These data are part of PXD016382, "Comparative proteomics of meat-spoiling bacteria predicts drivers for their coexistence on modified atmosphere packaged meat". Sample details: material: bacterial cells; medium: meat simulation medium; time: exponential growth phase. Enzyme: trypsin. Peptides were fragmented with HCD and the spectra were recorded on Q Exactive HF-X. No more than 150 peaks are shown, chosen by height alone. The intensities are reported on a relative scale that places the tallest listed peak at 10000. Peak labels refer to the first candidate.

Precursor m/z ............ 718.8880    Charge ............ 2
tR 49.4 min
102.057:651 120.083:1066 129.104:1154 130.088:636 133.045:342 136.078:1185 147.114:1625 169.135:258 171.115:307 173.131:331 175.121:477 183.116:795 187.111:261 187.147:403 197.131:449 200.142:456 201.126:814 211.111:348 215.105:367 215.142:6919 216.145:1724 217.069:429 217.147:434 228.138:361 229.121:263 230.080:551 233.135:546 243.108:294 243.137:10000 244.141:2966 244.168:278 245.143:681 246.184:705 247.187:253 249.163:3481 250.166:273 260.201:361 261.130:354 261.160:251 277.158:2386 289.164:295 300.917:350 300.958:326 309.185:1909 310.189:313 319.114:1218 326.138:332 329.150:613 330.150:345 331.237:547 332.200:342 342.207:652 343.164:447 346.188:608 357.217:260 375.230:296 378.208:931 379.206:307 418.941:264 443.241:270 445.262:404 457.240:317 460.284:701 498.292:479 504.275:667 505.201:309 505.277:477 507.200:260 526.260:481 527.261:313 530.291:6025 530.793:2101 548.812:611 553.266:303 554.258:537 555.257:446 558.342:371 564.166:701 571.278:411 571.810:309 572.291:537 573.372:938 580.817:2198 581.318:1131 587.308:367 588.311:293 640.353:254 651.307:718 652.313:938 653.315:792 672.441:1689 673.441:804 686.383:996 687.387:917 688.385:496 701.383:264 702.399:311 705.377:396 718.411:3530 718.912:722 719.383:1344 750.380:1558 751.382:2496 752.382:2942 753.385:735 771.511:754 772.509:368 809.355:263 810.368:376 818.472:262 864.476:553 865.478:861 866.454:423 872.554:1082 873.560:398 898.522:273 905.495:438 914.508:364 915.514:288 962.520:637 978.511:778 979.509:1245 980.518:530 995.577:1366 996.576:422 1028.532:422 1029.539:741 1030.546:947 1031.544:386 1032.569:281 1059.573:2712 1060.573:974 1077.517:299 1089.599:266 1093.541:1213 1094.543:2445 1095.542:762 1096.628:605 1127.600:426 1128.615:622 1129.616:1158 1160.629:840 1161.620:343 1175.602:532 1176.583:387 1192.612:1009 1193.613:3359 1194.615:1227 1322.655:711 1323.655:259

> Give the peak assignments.
136.08 (immonium Y), 175.12 (y1), 249.16 (a2), 250.17 (a2 isotope), 277.16 (b2), 289.16 (y2), 343.16 (internal-TPGS), 346.19 (y3), 378.21 (b3), 445.26 (y4), 498.29 (y10-CH4SO^2+), 530.29 (y10^2+), 530.79 (y10^2+ isotope), 548.81 (y11-CH4SO^2+), 558.34 (y5), 571.81 (y11-H2O^2+), 580.82 (y11^2+), 581.32 (y11^2+ isotope), 705.38 (y6), 818.47 (y7), 898.52 (y9-CH4SO), 905.50 (y8), 962.52 (y9), 995.58 (y10-CH4SO), 996.58 (y10-CH4SO isotope), 1059.57 (y10), 1060.57 (y10 isotope), 1096.63 (y11-CH4SO), 1160.63 (y11)

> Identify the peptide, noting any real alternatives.
YITPGSLM(+15.99)IVGNR
Posterior probability: 90%
Apparently also in the isolation window: IEVDNIVM(+15.99)EEVK, charge 2, m/z 717.37; its peaks: 147.11 (y1), 243.14 (b2), 246.18 (y2), 342.21 (b3), 375.23 (y3), 504.28 (y4), 571.28 (b5), 651.31 (y5), 750.38 (y6)